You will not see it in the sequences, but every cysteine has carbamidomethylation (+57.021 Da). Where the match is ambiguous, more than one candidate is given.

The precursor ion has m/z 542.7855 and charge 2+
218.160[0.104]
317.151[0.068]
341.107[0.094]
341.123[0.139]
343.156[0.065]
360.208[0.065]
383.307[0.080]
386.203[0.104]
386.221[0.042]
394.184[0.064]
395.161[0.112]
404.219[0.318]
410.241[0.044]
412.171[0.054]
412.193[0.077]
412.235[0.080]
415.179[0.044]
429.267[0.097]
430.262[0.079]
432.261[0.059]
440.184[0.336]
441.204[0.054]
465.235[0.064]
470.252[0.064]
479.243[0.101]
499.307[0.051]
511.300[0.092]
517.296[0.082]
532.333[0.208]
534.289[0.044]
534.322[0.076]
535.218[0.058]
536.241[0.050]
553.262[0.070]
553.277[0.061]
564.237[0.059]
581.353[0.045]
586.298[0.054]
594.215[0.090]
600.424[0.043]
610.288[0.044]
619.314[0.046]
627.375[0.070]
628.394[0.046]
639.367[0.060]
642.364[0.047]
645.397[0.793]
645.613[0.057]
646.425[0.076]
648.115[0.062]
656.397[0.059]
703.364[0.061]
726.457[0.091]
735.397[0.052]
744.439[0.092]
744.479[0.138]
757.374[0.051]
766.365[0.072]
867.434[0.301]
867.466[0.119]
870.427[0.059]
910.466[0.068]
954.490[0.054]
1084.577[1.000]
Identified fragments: 404.219 [y(4)], 645.397 [y(6) +LK], 744.479 [y(7) +V], 341.107 [b(3) +[Gln->pyro-Glu]-QND], 440.184 [b(4) +V], 553.262 [b(5) +L], 867.434 [b(8) +KAD], 386.203 [y(4)-H2O], 627.375 [y(6)-H2O], 726.457 [y(7)-H2O], 536.241 [b(5)-NH3], 1084.577 [precursor]
Top hit: [Gln->pyro-Glu]-QNDVLKADAK
How sure: 99%
Close rivals: none
Modified residues: cyclisation to pyroglutamate on the N-terminus; Chemical formula: C46H77N13O17; Calculated monoisotopic mass: 1083.5560 Da; Precursor mass error: +0.4 ppm; Matched intensity: 48%; Backbone bonds with an ion: 5 of 9; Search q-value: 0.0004; Observed mass: 1083.556 Da; Residues whose order the peaks leave open: Q1-D3, A7-D8, A9-K10

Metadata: The sample under study is from Arabidopsis thaliana. The sample: material: seedlings; time: 10 days; extract: anti-GFP immunoprecipitation. Protease for the digest: trypsin. MS2 spectra: CID, acquired on timsTOF Pro.